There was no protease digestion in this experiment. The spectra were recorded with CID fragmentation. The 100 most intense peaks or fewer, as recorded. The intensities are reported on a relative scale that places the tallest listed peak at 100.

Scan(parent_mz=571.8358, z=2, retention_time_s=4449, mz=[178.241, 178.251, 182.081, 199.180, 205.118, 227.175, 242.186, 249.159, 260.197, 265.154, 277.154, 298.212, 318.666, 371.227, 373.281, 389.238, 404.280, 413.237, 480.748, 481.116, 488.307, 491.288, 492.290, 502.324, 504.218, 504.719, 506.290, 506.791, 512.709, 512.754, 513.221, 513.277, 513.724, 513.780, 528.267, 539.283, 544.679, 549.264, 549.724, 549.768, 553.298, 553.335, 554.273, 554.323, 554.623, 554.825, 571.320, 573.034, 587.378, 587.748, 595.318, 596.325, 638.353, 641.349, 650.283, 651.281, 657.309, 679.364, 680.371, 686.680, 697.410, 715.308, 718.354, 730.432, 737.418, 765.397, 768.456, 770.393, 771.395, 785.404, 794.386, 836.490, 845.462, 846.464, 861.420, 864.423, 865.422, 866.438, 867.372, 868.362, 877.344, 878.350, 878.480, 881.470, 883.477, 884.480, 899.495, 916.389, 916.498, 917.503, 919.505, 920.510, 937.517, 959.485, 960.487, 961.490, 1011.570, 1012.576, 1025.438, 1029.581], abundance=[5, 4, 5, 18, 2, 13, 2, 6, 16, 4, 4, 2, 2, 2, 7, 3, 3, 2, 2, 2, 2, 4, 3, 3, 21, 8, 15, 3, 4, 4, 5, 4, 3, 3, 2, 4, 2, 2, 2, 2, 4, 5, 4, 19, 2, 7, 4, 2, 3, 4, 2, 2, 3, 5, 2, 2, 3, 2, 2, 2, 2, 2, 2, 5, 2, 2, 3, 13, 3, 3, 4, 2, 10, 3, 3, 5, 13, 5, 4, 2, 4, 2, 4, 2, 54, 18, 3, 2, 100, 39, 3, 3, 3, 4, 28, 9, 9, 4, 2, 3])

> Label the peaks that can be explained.
199.180,a(2)
227.175,b(2)
242.186,y(2)-H2O
260.197,y(2)
298.212,b(3)
371.227,EIK internal
373.281,y(3)
413.237,b(4)
502.324,y(4)
506.290,b(9) 2+
506.791,b(9) 2+ isotope
528.267,b(5)
641.349,b(6)
730.432,y(6)
770.393,b(7)
771.395,b(7) isotope
845.462,y(7)
846.464,y(7) isotope
883.477,b(8)
884.480,b(8) isotope
916.498,y(8)
917.503,y(8) isotope
1011.570,b(9)
1012.576,b(9) isotope
1029.581,y(9)

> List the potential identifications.
LLADDLEIKL, 0.99

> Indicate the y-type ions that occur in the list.
y2, y3, y4, y6, y7, y8 and y9.

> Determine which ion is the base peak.
Ion: y(8). m/z: 916.498. Corresponds to the last 8 residues (ADDLEIKL), charge 1+.

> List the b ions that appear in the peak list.
b2, b3, b4, b5, b6, b7, b8 and b9.

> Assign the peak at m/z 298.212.
m/z 298.212, ion b(3), the first 3 residues (LLA), charge 1+.